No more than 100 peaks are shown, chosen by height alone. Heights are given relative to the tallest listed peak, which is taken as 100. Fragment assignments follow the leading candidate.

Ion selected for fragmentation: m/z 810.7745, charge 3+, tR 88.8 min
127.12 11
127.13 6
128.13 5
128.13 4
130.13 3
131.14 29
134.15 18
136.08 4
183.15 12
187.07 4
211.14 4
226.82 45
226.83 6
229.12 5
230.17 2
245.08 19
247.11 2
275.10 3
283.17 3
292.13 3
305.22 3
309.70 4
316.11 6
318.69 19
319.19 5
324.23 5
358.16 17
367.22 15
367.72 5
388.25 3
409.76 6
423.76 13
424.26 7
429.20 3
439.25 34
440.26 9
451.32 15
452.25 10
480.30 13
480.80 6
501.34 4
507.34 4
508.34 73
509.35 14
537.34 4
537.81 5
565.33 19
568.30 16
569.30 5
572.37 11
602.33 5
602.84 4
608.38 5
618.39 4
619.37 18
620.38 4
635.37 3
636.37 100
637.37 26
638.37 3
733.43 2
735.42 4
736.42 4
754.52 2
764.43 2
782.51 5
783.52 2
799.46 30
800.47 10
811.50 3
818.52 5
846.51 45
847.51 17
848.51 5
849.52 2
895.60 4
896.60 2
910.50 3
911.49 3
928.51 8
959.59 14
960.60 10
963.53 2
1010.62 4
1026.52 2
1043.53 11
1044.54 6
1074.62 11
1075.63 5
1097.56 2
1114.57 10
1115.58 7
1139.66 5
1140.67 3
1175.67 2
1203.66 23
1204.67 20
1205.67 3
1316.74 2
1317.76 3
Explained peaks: y1 at 451.32, y2 at 508.34, y4 at 799.46, y5 at 928.51, y6 at 1043.53, y7 at 1114.57, b1 at 452.25, b2 at 565.33, b3 at 636.37, b4 at 733.43, b5 at 846.51, b6 at 959.59, b7 at 1074.62, b8 at 1203.66, b9 at 1316.74, y3-18 at 618.39, y3-17 at 619.37, y5-18 at 910.50, y7-17 at 1097.56, b2-64 at 501.34, b3-64 at 572.37, b5-64 at 782.51, b6-64 at 895.60, b7-64 at 1010.62, b8-64 at 1139.66, a2 at 537.34, a3 at 608.38, a5 at 818.52, a8 at 1175.67, int PI-28 at 183.15, int AD at 187.07, int PI at 211.14, int LD at 229.12, int DE at 245.08, int YQ at 292.13, int ADE at 316.11, int PIL at 324.23, int LDE at 358.16, int DEIA at 429.20, int PILD at 439.25, int PILDE at 568.30, imm Y at 136.08, tag ion at 305.22, reporter ion at 127.12, reporter ion at 127.13, reporter ion at 128.13, reporter ion at 128.13, reporter ion at 130.13, reporter ion at 131.14, reporter ion at 134.15, int PILD isotope at 440.26, y2 isotope at 509.35, int PILDE isotope at 569.30, y3-17 isotope at 620.38, b3 isotope at 637.37, b3 2nd isotope at 638.37, b5-64 isotope at 783.52, y4 isotope at 800.47, b5 isotope at 847.51, b5 2nd isotope at 848.51, b5 3rd isotope at 849.52, b6-64 isotope at 896.60, y5-18 isotope at 911.49, b6 isotope at 960.60, y6 isotope at 1044.54, b7 isotope at 1075.63, y7 isotope at 1115.58, b8-64 isotope at 1140.67, b8 isotope at 1204.67, b8 2nd isotope at 1205.67, b9 isotope at 1317.76
ID: [TMTpro]-M[Oxidation]IAPILDEIADEYQGK[TMTpro]
Chance of being right: 0.99
Mass error: +0.3 ppm; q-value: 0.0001; Neutral mass: 2429.302 Da; Stretches of unproven order: Y13-Q14

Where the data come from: Proteolysis: trypsin. The instrument was Orbitrap Fusion Lumos.